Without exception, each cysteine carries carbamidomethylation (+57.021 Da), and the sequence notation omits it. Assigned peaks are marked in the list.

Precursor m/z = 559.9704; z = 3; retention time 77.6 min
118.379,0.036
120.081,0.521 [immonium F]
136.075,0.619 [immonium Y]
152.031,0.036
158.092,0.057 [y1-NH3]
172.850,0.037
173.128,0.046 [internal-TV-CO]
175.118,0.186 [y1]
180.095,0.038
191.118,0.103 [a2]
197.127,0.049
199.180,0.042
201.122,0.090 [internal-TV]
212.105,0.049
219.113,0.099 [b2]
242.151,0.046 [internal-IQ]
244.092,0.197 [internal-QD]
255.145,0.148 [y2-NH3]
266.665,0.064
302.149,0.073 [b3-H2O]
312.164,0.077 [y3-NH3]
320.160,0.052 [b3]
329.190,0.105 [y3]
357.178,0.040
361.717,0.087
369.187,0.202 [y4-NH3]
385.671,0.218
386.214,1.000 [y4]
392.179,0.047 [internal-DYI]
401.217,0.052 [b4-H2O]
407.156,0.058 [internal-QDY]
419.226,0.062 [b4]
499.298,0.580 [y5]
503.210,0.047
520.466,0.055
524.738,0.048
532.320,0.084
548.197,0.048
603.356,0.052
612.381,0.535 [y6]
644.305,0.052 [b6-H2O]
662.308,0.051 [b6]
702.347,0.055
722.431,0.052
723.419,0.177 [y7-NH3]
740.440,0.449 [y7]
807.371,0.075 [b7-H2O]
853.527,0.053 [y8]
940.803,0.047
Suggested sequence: FATVQDYIQLLGGPR (confidence 99%)
Chemical formula: C77H120N20O22 | Calculated monoisotopic mass: 1676.8886 Da | Precursor mass error: +0.5 ppm | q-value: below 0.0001 | Source protein: biotin carboxylase (PTTT1_LOCUS32699, A0A8J9T785) | Organism: Phaeodactylum tricornutum | Precursor neutral mass: 1676.889 Da

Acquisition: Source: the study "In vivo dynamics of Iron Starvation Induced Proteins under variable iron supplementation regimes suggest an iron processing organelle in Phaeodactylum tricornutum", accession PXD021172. The sample derives from Phaeodactylum tricornutum. Conditions of this sample: material: cells. The enzyme used for digestion was trypsin. The mass spectrometer was Q Exactive Plus.